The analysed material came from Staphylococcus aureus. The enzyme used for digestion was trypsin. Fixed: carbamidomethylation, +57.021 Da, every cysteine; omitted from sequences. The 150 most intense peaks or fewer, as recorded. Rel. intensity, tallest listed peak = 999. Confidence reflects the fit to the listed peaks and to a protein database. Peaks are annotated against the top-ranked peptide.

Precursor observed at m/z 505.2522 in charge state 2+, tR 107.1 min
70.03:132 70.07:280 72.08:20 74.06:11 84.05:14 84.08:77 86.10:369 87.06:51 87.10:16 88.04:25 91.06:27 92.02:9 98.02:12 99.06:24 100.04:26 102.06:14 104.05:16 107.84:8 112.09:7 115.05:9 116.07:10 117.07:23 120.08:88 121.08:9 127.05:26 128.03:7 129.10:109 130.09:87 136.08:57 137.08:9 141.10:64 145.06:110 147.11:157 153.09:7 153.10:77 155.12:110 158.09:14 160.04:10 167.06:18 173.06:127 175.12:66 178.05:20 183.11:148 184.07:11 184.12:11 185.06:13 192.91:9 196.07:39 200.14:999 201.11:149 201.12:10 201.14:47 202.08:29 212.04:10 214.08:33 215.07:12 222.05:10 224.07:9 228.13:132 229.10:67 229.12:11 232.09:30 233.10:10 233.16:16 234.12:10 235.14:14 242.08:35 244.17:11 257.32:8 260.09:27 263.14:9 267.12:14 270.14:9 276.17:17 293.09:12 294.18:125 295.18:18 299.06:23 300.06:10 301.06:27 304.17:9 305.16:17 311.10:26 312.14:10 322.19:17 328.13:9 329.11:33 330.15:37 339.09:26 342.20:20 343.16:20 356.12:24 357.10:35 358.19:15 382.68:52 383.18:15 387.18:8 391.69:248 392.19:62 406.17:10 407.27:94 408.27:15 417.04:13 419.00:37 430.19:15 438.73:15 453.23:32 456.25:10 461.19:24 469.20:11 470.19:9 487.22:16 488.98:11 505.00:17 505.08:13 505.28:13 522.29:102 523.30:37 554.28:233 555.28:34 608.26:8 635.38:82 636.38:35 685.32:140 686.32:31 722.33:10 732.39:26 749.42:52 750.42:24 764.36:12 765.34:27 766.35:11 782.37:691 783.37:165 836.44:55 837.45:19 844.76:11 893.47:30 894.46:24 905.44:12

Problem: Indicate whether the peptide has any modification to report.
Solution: The answer is no.

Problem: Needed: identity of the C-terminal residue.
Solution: R = arginine.

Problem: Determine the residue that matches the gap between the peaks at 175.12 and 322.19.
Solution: The gap equals 147.07 and corresponds to phenylalanine (F), which has a residue mass of 147.07.

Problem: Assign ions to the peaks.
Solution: {"175.12": "y1 +R", "322.19": "y2 +F", "453.23": "y3 +M", "554.28": "y4 +T", "685.32": "y5 +M", "343.16": "y5(2+)", "782.37": "y6 +P", "391.69": "y6(2+)", "228.13": "b2 +NI", "158.09": "y1-NH3", "305.16": "y2-NH3", "764.36": "y6-H2O", "765.34": "y6-NH3", "382.68": "y6-H2O(2+)", "87.06": "a1", "200.14": "a2", "201.11": "int. PM-CO", "229.10": "int. PM", "233.10": "int. MT", "312.14": "int. PMT-H2O", "330.15": "int. PMT", "461.19": "int. PMTM", "608.26": "int. PMTMF", "70.07": "P immonium", "74.06": "T immonium", "86.10": "L/I immonium", "104.05": "M immonium", "112.09": "R-NH3 immonium", "120.08": "F immonium", "87.10": "L/I immonium isotope", "121.08": "F immonium isotope", "201.14": "a2 isotope", "383.18": "y6-H2O(2+) isotope", "392.19": "y6(2+) isotope", "555.28": "y4 isotope", "686.32": "y5 isotope", "783.37": "y6 isotope"}

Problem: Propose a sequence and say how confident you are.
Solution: NIPMTMFR
P(correct): 99%

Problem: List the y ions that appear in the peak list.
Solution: y1, y2, y3, y4, y5 and y6.

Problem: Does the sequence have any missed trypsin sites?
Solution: No.